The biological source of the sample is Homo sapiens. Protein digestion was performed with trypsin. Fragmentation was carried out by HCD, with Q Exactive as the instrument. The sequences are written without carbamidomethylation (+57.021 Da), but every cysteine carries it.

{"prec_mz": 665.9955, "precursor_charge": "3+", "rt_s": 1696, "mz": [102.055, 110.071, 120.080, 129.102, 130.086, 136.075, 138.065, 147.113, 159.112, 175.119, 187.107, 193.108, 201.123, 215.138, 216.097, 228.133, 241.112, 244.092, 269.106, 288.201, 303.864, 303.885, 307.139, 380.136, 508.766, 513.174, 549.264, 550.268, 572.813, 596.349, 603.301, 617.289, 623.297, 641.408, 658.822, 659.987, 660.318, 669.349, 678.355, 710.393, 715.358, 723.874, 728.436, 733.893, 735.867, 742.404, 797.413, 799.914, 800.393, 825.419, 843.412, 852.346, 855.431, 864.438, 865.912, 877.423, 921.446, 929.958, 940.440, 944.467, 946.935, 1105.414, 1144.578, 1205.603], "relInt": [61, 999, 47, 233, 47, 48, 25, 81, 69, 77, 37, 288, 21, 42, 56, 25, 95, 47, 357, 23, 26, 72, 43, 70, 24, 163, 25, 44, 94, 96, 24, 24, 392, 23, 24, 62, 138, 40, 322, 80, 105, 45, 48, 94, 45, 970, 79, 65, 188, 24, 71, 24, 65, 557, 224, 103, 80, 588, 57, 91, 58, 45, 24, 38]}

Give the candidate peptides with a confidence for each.
HMEDPLEMERSPQLRK
Conf.: 0.99
Lower-ranked matches: none in contention

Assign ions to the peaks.
102.06 immonium E; 110.07 immonium H; 129.10 y(1)-H2O; 130.09 y(1)-NH3; 147.11 y(1); 241.11 a(2); 269.11 b(2); 380.14 b(3)-H2O; 513.17 b(4); 572.81 y(9)++; 641.41 y(5); 659.99 parent-H2O+++; 660.32 parent-NH3+++; 728.44 y(6); 733.89 y(12)-NH3++; 742.40 y(12)++; 799.91 y(13)++; 852.35 b(7); 855.43 y(14)-H2O++; 864.44 y(14)++; 921.45 y(15)-NH3++; 929.96 y(15)++

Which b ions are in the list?
b2, b4 and b7.

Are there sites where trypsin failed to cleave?
2 altogether: after R10 and R15.

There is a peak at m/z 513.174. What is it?
At m/z 513.174: b(4), corresponding to the first 4 residues (HMED), charge 1+.